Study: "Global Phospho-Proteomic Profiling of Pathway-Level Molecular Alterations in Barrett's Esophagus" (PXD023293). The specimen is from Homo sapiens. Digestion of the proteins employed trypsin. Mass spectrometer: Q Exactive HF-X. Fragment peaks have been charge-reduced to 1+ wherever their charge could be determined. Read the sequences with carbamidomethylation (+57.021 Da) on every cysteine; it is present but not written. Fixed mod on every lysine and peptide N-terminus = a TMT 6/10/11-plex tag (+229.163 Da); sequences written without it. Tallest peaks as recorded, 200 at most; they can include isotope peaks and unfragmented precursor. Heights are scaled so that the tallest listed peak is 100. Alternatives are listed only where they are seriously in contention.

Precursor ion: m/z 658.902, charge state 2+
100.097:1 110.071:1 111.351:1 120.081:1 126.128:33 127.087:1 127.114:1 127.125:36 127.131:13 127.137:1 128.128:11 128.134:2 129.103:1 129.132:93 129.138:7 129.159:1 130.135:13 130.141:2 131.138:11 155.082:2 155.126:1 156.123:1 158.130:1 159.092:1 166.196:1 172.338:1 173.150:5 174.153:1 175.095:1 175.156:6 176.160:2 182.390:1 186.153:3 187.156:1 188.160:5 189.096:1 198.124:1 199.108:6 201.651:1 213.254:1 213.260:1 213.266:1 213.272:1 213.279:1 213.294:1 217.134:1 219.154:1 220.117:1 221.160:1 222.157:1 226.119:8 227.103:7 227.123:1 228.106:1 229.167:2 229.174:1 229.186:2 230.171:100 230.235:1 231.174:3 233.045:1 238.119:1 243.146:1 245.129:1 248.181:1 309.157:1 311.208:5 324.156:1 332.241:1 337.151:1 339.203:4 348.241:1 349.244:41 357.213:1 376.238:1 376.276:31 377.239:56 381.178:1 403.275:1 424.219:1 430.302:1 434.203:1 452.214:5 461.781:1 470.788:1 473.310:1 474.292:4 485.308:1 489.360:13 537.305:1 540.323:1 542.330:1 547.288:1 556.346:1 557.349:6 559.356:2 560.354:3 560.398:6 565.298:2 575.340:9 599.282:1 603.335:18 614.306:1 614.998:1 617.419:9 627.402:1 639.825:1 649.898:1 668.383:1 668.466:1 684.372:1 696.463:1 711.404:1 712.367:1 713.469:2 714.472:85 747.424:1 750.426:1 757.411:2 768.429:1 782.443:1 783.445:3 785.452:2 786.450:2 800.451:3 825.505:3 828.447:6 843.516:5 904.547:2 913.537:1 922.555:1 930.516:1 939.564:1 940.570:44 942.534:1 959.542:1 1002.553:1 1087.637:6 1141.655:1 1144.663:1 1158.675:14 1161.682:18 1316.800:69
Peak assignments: 120.08: imm(F), 126.13: reporter, 127.09: PG-CO internal, 127.13: reporter, 127.13: reporter, 127.14: reporter, 128.13: reporter, 128.13: reporter, 129.13: reporter, 129.14: reporter, 130.14: reporter, 130.14: reporter, 131.14: reporter, 155.08: PG internal, 199.11: PE-CO internal, 226.12: PGA internal, 227.10: PE internal, 227.12: PGA internal iso1, 228.11: PE internal iso1, 230.17: whole tag, 231.17: whole tag iso1, 324.16: PEP internal, 339.20: PGAI internal, 349.24: a1, 376.28: y1, 377.24: b1, 381.18: PEPG internal, 452.21: PEPGA internal, 461.78: y7-H2O++, 470.79: y7++, 474.29: b2, 489.36: y2, 560.40: y3, 565.30: PEPGAI internal, 575.34: a3, 603.34: b3, 617.42: y4, 649.90: precursor-H2O++, 714.47: y5, 757.41: b5, 800.45: a6, 825.51: y6-H2O, 828.45: b6, 843.52: y6, 922.56: y7-H2O, 940.57: y7, 1316.80: precursor
Sequence: FPEPGAIK - 99%
Mods: only the fixed ones
Formula: C57[13C]8H103N11[15N]2O15
Calculated mass: 1315.7906 Da
Bonds covered: 7 of 7
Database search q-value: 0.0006
Measured neutral mass: 1315.789 Da
Order taken from the database: none